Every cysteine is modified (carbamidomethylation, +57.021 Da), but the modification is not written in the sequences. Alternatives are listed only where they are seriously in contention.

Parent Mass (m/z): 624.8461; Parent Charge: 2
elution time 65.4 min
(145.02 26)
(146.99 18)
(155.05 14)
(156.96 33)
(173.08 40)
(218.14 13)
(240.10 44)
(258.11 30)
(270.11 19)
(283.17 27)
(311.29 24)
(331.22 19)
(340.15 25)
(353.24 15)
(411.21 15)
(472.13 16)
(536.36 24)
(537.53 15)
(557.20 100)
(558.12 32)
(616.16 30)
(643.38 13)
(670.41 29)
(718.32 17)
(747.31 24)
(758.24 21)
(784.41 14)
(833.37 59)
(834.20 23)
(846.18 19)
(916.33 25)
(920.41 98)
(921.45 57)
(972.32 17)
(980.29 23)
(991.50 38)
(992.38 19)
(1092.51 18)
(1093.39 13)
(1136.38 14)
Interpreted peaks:
* 146.99 = y1
* 218.14 = y2
* 331.22 = y3
* 557.20 = y5
* 670.41 = y6
* 833.37 = y7
* 920.41 = y8
* 991.50 = y9
* 1092.51 = y10
* 156.96 = b2
* 258.11 = b3
* 240.10 = b3-H2O
* 616.16 = prec-H2O++
* 558.12 = y5 isotope
* 834.20 = y7 isotope
* 921.45 = y8 isotope
* 992.38 = y9 isotope
* 1093.39 = y10 isotope
Best hit: GVTASYIPELAK
Match confidence: very high
Mods: none | Precursor mass error: +1.2 ppm | Bond coverage: 9 of 11 | Source protein: Glutaminase (glsA, D6GQT8) | Residues: 21-32 | Neutral mass: 1247.678 Da

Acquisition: The sample was sourced from Filifactor alocis. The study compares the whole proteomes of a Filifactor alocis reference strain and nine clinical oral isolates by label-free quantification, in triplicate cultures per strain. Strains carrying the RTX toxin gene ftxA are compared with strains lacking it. Experimental condition: material: cells; medium: fastidious anaerobe agar; time: 3 days; extract: tryptic digest (PreOmics iST). The digesting enzyme was trypsin. Spectra were acquired by HCD fragmentation; the instrument was Orbitrap Fusion. Expect fragment mass errors of up to 0.5 m/z.